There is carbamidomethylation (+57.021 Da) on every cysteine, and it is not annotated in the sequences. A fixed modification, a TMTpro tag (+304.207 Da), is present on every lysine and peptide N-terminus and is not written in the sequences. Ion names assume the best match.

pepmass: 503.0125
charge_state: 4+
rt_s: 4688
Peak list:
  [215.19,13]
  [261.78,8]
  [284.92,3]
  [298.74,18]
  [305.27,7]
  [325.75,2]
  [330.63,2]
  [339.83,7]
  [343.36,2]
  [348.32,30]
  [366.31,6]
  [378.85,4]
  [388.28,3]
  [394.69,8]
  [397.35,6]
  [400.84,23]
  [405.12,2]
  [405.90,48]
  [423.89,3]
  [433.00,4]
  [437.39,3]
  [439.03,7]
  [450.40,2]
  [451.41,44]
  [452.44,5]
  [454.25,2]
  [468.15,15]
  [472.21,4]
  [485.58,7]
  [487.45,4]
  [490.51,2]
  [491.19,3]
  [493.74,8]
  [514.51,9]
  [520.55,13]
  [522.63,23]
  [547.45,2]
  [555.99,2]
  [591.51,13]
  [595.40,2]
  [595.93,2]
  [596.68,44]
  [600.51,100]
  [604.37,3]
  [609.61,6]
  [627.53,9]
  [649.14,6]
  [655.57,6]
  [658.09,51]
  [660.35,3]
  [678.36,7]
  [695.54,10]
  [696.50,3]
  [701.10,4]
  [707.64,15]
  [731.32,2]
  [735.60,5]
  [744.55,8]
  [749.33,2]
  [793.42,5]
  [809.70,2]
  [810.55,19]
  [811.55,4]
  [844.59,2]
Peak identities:
- y1 +K, 451.41
- y2 +A, 522.63
- y3 +S, 609.61
- y8^2, 600.51
- y9^2 +D, 658.09
- y10^2 +V, 707.64
- b1 +Y, 468.15
- b2 +Q, 596.68
- b2^2, 298.74
- b3 +V, 695.54
- b3^2, 348.32
- b4 +D, 810.55
- b4^2, 405.90
- b8^2, 627.53
- y3-18 or y8-18^2, 591.51
- y1 isotope, 452.44
- b3 isotope, 696.50
- b4 isotope, 811.55
Best candidate: YQVDPDACFSAK
Certainty: very strong
PTMs: only the fixed ones
Elemental formula: C77[13C]14H139N17[15N]4O27S
Calculated mass: 2008.0221 Da
Precursor error: -0.6 ppm
Share of listed intensity explained: 67%
Backbone bonds with an ion: 8 of 11
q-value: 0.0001
Source protein: Non-selective voltage-gated ion channel VDAC1 (Vdac1, Q60932)
Residues: 238-249
Species: Mus musculus
Stretches of unproven order: P5-C8

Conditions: The sample originates from Mus musculus. Proteins were cut into peptides with trypsin. Acquisition: CID on Orbitrap Eclipse. Fragments were measured at unit resolution, so match them within 0.5 m/z.